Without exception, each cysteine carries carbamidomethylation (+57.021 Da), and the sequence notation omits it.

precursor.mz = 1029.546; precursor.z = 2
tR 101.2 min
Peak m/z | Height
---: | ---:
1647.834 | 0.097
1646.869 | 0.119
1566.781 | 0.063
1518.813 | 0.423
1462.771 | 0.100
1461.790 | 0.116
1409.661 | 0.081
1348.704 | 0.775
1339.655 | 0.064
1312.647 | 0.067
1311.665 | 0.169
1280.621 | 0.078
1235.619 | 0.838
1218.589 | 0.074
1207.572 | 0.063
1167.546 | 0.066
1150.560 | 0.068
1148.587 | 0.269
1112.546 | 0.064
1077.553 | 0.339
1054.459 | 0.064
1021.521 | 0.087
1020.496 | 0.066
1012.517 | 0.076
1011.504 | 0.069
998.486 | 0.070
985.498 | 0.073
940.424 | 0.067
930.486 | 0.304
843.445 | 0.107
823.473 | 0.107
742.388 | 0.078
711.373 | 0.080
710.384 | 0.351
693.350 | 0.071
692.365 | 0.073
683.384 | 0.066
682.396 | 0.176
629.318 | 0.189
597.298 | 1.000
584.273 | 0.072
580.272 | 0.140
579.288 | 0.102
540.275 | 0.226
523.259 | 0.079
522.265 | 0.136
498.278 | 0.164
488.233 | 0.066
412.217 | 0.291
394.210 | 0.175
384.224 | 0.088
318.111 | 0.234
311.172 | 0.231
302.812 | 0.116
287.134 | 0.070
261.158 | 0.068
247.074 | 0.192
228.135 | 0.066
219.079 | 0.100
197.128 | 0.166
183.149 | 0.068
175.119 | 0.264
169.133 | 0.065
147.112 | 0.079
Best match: (+26)-LGNTQGIISAFSTIMSVHR
Posterior probability: 80%
Lower-ranked matches: n/a
Observed mass: 2057.077 Da
Interpreted peaks:
597.298 → b6
1235.619 → y11
1348.704 → y12
1518.813 → y14
710.384 → b7
1077.553 → y9
930.486 → y8
412.217 → b4
1148.587 → y10
175.119 → y1
311.172 → b3
540.275 → b5
629.318 → y5
394.210 → b4-H2O
197.128 → b2
498.278 → y4
580.272 → b6-NH3
522.265 → b5-H2O
1646.869 → y15
1461.790 → y13
843.445 → y7
823.473 → b8
579.288 → b6-H2O
219.079 → int MS
1647.834 → b16
384.224 → a4
1218.589 → y11-NH3
692.365 → b7-H2O
693.350 → b7-NH3
287.134 → int TQG
169.133 → a2

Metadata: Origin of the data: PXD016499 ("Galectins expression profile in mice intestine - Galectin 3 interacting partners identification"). The sample under study is from Mus musculus. The sample: strain: C57BL/6; material: jejunum enterocytes. Digested with trypsin. Which fragmentation method? HCD.